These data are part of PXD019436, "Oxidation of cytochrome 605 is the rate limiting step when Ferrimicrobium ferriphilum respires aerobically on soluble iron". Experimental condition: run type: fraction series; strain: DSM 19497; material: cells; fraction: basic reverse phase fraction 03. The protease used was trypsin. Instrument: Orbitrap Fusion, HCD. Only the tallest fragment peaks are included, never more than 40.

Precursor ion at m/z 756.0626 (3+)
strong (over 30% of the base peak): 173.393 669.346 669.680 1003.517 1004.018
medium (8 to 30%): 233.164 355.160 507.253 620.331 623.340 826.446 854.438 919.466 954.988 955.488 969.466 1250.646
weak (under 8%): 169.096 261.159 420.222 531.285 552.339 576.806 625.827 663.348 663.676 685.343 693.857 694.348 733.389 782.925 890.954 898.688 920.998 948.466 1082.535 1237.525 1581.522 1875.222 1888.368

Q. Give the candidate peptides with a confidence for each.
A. FIPAGQ[Deamidated]SVSKPAIDSFLSASSR (confidence 98%)

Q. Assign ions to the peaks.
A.
* 233.164 = a2
* 261.159 = b2
* 355.160 = int PAGQ[Deamidated]
* 420.222 = y4
* 507.253 = y5
* 620.331 = y6
* 625.827 = y12(2+)
* 669.346 = y20(3+)
* 669.680 = y20(3+) 13C
* 733.389 = y14(2+)
* 782.925 = y15(2+)
* 826.446 = y16(2+)
* 854.438 = y8
* 890.954 = y17(2+)
* 919.466 = y18(2+)
* 954.988 = y19(2+)
* 955.488 = y19(2+) 13C
* 969.466 = y9
* 1003.517 = y20(2+)
* 1004.018 = y20(2+) 13C
* 1082.535 = y10
* 1250.646 = y12